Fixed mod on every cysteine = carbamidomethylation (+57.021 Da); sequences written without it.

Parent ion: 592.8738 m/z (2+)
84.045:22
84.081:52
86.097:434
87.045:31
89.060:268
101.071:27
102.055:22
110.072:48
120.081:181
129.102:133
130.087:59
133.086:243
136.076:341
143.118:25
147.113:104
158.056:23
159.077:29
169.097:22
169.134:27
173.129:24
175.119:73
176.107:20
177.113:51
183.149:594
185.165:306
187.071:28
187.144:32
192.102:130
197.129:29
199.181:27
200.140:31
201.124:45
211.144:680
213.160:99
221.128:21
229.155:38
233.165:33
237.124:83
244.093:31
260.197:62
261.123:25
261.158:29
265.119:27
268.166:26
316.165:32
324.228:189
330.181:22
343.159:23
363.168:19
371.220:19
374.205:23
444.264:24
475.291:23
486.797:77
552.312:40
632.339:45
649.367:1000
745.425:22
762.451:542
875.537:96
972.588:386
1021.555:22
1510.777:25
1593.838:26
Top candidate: IVPILPYITR [very strong, 99%]
Modifications: none; Formula: C58H97N13O13; Explained intensity: 69%; From protein: Protein MSN5 (MSN5, P52918); Location: 784-793; Organism: Saccharomyces cerevisiae; Measured neutral mass: 1183.733 Da; Residues the ladder does not order: I1-V2, Y7-T9
Ion assignments:
84.045:22 ?
84.081:52 ?
86.097:434 L/I immonium
87.045:31 ?
89.060:268 ?
101.071:27 ?
102.055:22 ?
110.072:48 ?
120.081:181 ?
129.102:133 ?
130.087:59 ?
133.086:243 ?
136.076:341 Y immonium
143.118:25 ?
147.113:104 ?
158.056:23 ?
159.077:29 ?
169.097:22 ?
169.134:27 internal VP-CO
173.129:24 ?
175.119:73 y1
176.107:20 ?
177.113:51 ?
183.149:594 internal PI-CO
185.165:306 a2
187.071:28 ?
187.144:32 ?
192.102:130 ?
197.129:29 internal VP
199.181:27 ?
200.140:31 ?
201.124:45 ?
211.144:680 internal PI
213.160:99 b2
221.128:21 ?
229.155:38 ?
233.165:33 ?
237.124:83 ?
244.093:31 ?
260.197:62 ?
261.123:25 internal PY
261.158:29 ?
265.119:27 ?
268.166:26 ?
316.165:32 ?
324.228:189 internal PIL
330.181:22 ?
343.159:23 ?
363.168:19 ?
371.220:19 ?
374.205:23 internal LPY
444.264:24 ?
475.291:23 ?
486.797:77 y8 2+
552.312:40 y4
632.339:45 y5-NH3
649.367:1000 y5
745.425:22 y6-NH3
762.451:542 y6
875.537:96 y7
972.588:386 y8
1021.555:22 ?
1510.777:25 ?
1593.838:26 ?

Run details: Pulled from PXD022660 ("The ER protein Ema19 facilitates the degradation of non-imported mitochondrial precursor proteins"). The study covers Chlamydomonas reinhardtii and Saccharomyces cerevisiae. Recorded for this sample: material: cell lysate; medium: full medium with 2% glucose; extract: GFP-Trap co-immunoprecipitation, on-bead tryptic digest. The proteins underwent trypsin digestion. Instrument for these spectra: Q Exactive HF. Fragment m/z values are singly charged equivalents where a charge could be assigned, and as recorded otherwise.